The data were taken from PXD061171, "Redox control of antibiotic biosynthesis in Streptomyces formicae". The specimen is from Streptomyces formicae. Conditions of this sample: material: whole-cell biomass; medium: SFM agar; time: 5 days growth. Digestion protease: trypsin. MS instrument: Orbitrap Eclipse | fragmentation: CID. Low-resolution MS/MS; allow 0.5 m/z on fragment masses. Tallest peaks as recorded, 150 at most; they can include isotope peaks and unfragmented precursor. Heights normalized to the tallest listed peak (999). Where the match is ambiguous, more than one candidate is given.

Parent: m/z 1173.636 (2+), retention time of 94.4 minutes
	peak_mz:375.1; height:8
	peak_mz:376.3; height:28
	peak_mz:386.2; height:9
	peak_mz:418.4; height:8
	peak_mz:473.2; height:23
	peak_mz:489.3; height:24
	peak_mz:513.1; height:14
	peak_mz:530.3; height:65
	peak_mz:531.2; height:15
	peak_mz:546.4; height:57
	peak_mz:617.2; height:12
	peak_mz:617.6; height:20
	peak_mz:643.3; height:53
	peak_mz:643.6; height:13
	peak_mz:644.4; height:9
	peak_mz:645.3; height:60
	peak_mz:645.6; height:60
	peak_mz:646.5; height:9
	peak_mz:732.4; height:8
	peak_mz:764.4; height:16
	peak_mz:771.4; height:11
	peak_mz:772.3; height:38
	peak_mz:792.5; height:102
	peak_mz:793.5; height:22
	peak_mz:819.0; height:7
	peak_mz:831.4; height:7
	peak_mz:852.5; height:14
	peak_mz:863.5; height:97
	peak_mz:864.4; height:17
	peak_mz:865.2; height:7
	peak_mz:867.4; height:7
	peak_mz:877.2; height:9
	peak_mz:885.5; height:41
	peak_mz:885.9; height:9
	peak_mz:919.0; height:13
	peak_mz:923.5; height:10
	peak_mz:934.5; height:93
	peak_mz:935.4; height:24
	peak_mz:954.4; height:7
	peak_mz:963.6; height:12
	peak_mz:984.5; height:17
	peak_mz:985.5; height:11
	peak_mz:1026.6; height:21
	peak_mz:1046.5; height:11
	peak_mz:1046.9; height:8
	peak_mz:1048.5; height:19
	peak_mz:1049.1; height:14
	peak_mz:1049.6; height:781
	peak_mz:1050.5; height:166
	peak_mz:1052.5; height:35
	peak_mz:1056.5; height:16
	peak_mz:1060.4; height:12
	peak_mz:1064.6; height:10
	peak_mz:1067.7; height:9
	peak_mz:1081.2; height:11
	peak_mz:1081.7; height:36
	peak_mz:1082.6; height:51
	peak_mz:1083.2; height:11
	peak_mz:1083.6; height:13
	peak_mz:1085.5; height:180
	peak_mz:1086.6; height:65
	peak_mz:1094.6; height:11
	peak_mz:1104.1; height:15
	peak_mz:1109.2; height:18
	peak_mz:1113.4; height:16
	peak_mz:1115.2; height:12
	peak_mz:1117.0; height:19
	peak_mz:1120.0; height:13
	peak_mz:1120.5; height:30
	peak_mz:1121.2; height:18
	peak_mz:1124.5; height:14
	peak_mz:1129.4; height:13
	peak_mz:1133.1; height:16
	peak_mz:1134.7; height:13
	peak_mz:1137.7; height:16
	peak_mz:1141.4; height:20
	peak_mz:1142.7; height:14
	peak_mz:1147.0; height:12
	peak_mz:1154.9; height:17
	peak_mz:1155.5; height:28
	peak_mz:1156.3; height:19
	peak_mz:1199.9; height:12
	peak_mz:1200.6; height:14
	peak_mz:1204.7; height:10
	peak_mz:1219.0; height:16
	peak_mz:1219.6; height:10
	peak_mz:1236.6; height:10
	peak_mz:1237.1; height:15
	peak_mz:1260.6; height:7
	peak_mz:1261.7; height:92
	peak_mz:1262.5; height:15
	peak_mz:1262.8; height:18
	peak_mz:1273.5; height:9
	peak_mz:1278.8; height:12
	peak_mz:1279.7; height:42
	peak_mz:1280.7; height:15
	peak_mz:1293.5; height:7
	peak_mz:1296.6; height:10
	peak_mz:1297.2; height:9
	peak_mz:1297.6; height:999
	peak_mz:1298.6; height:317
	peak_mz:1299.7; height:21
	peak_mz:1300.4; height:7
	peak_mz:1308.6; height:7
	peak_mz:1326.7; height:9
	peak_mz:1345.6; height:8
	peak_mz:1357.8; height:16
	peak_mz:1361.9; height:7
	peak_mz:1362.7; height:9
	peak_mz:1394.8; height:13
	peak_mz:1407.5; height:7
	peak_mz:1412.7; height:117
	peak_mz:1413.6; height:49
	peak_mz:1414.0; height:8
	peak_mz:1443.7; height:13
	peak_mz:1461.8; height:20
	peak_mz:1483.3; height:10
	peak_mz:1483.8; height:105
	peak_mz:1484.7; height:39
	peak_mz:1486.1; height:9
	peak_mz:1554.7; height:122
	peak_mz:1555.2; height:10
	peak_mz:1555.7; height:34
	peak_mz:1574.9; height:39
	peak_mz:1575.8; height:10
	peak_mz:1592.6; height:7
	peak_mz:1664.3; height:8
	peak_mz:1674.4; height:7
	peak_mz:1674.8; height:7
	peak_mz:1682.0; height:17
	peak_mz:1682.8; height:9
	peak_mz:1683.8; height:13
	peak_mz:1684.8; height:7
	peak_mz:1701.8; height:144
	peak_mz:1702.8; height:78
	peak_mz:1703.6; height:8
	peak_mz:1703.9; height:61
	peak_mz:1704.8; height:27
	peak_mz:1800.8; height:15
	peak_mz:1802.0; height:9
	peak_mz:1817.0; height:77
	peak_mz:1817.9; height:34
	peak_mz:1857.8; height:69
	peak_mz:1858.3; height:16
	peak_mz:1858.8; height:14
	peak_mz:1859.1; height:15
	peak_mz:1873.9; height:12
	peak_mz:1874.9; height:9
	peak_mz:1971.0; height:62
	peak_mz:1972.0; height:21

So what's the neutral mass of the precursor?
2345.257 Da, i.e. (m/z − 1.00728) × 2.

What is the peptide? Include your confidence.
[TMTpro]-ALGVFAADPDTVLEIGPGSGR - 99%

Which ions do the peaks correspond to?
y5 (473.2) | b2 (489.3) | y6 (530.3) | y6+i (531.2) | b3 (546.4) | y7 (643.3) | b4 (645.3) | y8 (772.3) | b5 (792.5) | b5+i (793.5) | b6 (863.5) | b6+i (864.4) | y9 (885.5) | b7 (934.5) | b7+i (935.4) | b8 (1049.6) | b8+i (1050.5) | y11 (1085.5) | y11+i (1086.6) | b10 (1261.7) | b10+i (1262.5) | y13-H2O (1279.7) | y13 (1297.6) | y13+i (1298.6) | y14 (1412.7) | y14+i (1413.6) | y15 (1483.8) | y15+i (1484.7) | y16 (1554.7) | b13 (1574.9) | b13+i (1575.8) | y17 (1701.8) | y17+i (1702.8) | b14 (1703.9) | b14+i (1704.8) | b15 (1817.0) | b15+i (1817.9) | y19 (1857.8)

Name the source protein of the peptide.
Methyltransferase type 11 domain-containing protein (KY5_3433c, A0A291Q9R9), residues 71 to 91.

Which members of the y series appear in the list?
y5, y6, y7, y8, y9, y11, y13, y14, y15, y16, y17 and y19.